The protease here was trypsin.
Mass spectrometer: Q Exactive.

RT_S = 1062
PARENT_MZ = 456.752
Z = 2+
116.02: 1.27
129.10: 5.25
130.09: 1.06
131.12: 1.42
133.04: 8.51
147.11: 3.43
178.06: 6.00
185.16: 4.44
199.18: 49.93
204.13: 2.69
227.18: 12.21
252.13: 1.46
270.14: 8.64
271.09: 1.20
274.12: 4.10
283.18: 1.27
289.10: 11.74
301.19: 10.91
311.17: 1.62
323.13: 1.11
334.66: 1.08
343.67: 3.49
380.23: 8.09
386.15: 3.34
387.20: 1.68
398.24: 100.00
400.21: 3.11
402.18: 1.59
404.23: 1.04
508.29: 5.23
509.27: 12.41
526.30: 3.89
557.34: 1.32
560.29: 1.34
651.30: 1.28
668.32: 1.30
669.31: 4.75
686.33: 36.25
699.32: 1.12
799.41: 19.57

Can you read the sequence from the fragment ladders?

A precursor at m/z 456.752 with charge 2+ means a neutral mass of 911.489 Da.

Starting from water plus a proton (19.018), the y series reads from the C-terminus:
y1 147.11: +128.09 = K
y2 204.13: +57.02 = G
y3 301.19: +97.06 = P
y4 398.24: +97.05 = P
y5 526.30: +128.06 = Q
y6 686.33: +160.03 = C(+57.02)
y7 799.41: +113.08 = L/I
Between the last y ion and the whole peptide (MH+): 113.09 = L/I

The b-ion series, read from the N-terminus, with a start of 1.007 (one proton):
b2 227.18: +226.17 = possibly L/I + L/I
b3 387.20: +160.02 = C(+57.02)

The spectrum matches ILC[Carbamidomethyl]QPPGK, whose calculated mass is 911.490 Da. The ladders do not distinguish L from I.

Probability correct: 99%
Assignments: y1-H2O at 129.10 | y1-NH3 at 130.09 | immonium C(cam) at 133.04 | y1 at 147.11 | a2 at 199.18 | y2 at 204.13 | b2 at 227.18 | PPG internal at 252.13 | LC[Carbamidomethyl] internal at 274.12 | y3-H2O at 283.18 | C[Carbamidomethyl]Q internal at 289.10 | y3 at 301.19 | y6++ at 343.67 | y4-H2O at 380.23 | C[Carbamidomethyl]QP internal at 386.15 | b3 at 387.20 | y4 at 398.24 | y7++ at 400.21 | LC[Carbamidomethyl]Q internal at 402.18 | y5-NH3 at 509.27 | y5 at 526.30 | y6-NH3 at 669.31 | y6 at 686.33 | y7 at 799.41